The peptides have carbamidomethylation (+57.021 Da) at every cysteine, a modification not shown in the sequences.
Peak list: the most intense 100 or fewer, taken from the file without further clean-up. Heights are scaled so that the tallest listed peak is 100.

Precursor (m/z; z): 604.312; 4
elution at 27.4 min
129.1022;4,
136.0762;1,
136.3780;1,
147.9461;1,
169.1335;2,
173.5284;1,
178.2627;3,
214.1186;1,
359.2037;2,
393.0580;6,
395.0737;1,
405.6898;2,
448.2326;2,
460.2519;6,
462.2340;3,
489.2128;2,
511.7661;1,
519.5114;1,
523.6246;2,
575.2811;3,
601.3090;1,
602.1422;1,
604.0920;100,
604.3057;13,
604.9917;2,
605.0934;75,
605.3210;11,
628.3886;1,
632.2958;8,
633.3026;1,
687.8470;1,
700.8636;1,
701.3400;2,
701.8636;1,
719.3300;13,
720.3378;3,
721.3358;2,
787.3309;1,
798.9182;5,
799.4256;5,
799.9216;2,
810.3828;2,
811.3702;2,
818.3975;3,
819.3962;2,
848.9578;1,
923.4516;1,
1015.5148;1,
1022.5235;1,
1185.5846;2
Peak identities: 136.08 -> imm. Y; 359.20 -> y3+; 405.69 -> b8++; 460.25 -> y4+; 462.23 -> b9++; 511.77 -> b10++; 575.28 -> y5+; 632.30 -> y6+; 633.30 -> y6+ isotope; 687.85 -> y13-H2O++; 700.86 -> b13++; 719.33 -> y7+; 720.34 -> y7+ isotope; 721.34 -> y7+ 2nd isotope; 798.92 -> b15++; 799.43 -> b15++ isotope; 799.92 -> b15++ 2nd isotope; 810.38 -> b8+; 818.40 -> y8+; 819.40 -> y8+ isotope; 923.45 -> b9+; 1022.52 -> b10+; 1185.58 -> b11+
Candidate: AKTDHGAEIVYKSPVVSGDTSPR (0.98)
Mods: none
Chemical formula: C104H168N30O36
Calculated monoisotopic mass: 2413.2238 Da
Intensity explained: 23%
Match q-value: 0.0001
Source protein: Microtubule-associated protein tau (Mapt, P10637)
Organism: Mus musculus
Stretches of unproven order: A1-E8, K12-S13, P14-V15, S21-R23

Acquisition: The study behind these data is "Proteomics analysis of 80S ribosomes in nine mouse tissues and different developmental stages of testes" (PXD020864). The sample under study is from Mus musculus. The protein sample was treated with trypsin for digestion. Spectra were recorded on Orbitrap Fusion Lumos using HCD fragmentation.